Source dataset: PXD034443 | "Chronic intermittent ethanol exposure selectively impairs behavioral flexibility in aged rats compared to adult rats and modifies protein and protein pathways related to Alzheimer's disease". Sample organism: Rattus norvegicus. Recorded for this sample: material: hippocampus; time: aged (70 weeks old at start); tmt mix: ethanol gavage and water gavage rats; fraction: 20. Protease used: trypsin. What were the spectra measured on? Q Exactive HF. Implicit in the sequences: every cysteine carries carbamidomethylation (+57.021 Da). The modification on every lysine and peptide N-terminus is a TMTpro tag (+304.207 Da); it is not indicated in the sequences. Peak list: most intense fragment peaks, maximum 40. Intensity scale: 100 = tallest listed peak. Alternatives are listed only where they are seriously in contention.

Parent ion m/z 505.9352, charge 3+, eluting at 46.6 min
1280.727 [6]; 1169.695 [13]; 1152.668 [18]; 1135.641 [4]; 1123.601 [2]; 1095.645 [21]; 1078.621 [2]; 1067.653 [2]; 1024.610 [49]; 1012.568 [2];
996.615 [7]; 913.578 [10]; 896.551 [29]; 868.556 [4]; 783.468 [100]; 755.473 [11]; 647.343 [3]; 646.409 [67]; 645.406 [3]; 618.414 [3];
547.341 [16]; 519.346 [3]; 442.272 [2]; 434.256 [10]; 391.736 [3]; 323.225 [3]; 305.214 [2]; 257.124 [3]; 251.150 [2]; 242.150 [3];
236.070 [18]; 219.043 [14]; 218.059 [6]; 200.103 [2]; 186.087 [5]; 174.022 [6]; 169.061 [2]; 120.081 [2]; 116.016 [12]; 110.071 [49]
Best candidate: EIVHIQAGQCG 0.50; or EIVHLQAGQCG 0.50
The I/L forms fit the peaks equally well.
Measured neutral mass: 1514.784 Da
Ion assignments (first sequence): y2 236.070 | b1 434.256 | b2 547.341 | b3 646.409 | b4 783.468 | b5 896.551 | b6 1024.610 | b7 1095.645 | b8 1152.668 | b9 1280.727 | y2-H2O 218.059 | b7-NH3 1078.621 | b8-NH3 1135.641 | a2 519.346 | a3 618.414 | a4 755.473 | a5 868.556 | a6 996.615 | a7 1067.653 | internal GQ 186.087 | internal QA 200.103 | internal IQ 242.150 | internal HI 251.150 | internal QAG 257.124 | Imm-H 110.071 | intact tag 305.214